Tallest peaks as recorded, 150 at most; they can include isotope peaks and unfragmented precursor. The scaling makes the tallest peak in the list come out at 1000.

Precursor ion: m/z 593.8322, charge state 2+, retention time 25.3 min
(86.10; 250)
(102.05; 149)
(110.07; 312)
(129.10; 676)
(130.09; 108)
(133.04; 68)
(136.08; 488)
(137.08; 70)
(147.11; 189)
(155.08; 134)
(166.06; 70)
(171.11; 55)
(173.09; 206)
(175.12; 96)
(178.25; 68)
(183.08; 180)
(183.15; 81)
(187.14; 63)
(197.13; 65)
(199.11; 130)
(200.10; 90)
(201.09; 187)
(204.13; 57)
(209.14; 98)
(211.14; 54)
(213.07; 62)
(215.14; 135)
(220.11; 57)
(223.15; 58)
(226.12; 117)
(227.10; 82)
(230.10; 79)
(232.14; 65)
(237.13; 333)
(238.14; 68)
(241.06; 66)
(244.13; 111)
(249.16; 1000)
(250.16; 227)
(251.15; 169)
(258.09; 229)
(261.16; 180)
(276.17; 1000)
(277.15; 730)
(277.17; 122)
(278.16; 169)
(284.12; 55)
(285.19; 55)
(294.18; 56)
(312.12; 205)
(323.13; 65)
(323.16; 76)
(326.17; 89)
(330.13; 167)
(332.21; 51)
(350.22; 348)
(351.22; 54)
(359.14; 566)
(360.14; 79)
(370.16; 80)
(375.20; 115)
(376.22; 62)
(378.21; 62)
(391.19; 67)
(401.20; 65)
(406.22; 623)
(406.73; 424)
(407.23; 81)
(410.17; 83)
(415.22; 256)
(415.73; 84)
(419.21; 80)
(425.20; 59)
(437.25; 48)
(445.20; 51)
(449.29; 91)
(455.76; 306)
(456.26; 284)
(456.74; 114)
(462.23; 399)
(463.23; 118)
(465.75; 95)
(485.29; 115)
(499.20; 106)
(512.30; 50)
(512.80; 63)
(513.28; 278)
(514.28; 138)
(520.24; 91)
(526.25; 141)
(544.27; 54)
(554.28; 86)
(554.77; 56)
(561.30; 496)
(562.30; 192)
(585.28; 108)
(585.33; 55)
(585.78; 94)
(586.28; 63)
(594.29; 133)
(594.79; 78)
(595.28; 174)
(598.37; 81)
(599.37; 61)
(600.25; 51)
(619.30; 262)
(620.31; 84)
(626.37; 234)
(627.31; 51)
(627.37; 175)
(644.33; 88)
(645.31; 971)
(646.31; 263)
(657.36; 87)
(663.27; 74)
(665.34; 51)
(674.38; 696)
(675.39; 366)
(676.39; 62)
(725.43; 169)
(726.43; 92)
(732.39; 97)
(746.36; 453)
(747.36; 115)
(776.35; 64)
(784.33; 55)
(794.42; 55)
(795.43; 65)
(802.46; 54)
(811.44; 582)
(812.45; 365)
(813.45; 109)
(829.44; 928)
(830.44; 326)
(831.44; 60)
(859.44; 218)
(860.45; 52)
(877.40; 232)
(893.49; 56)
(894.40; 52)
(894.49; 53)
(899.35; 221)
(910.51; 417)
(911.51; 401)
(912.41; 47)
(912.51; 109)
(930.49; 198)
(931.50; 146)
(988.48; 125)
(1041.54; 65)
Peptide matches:
1. YIVHLVSNNK [0.99]
Molecular formula: C54H87N15O15; Calculated mass: 1185.6506 Da; Mass error: -0.6 ppm; Explained intensity: 49%; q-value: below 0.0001; Protein match: RagB/SusD family nutrient uptake outer membrane protein (CUB97_06185, A0A2M8M9H4); Protein positions: 225-234; Taxon: Prevotella intermedia; Observed mass: 1185.650 Da
Assigned peaks:
* 249.16 = a2
* 277.15 = b2
* 674.38 = y6
* 129.10 = y1-H2O
* 406.22 = y7 2+
* 811.44 = y7
* 561.30 = y5
* 136.08 = immonium Y
* 406.73 = y7 2+ isotope
* 910.51 = y8
* 911.51 = y8 isotope
* 462.23 = y4
* 675.39 = y6 isotope
* 812.45 = y7 isotope
* 350.22 = internal-IVH
* 110.07 = immonium H
* 455.76 = y8 2+
* 456.26 = y8 2+ isotope
* 513.28 = b4
* 86.10 = immonium L/I
* 626.37 = b5
* 250.16 = a2 isotope
* 562.30 = y5 isotope
* 147.11 = y1
* 261.16 = y2
* 627.37 = b5 isotope
* 278.16 = b2 isotope
* 725.43 = b6
* 514.28 = b4 isotope
* 463.23 = y4 isotope
* 375.20 = y3
* 485.29 = a4
* 244.13 = y2-NH3
* 813.45 = y7 2nd isotope
* 912.51 = y8 2nd isotope
* 130.09 = y1-NH3
* 726.43 = b6 isotope
* 449.29 = internal-VHLV
* 657.36 = y6-NH3
* 598.37 = a5
* 407.23 = y7 2+ 2nd isotope
* 137.08 = immonium Y isotope
* 512.80 = y9 2+ isotope
* 676.39 = y6 2nd isotope
* 376.22 = b3
* 599.37 = a5 isotope
* 893.49 = y8-NH3
* 544.27 = y5-NH3
* 351.22 = internal-IVH isotope
* 894.49 = y8-NH3 isotope
* 445.20 = y4-NH3
* 512.30 = y9 2+
* 437.25 = internal-HLVS

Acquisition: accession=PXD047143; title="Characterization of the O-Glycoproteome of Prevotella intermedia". The material is from Prevotella intermedia ATCC 25611 = DSM 20706. Sample details: strain: ATCC 25611. Digestion enzyme: trypsin. Acquisition instrument: Orbitrap Fusion Lumos.